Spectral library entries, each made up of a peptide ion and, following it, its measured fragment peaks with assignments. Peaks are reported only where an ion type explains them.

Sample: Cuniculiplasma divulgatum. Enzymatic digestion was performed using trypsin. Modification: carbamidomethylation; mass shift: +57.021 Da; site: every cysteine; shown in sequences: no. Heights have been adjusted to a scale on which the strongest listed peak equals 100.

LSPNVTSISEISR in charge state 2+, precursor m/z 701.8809
peak 311.171 I=9 <internal-PNV>
peak 591.311 I=8 <y5>
peak 601.825 I=100 <y11^2>
peak 791.429 I=15 <y7>
peak 892.476 I=44 <y8>
peak 991.546 I=16 <y9>
peak 1202.649 I=17 <y11>
P(correct): 0.99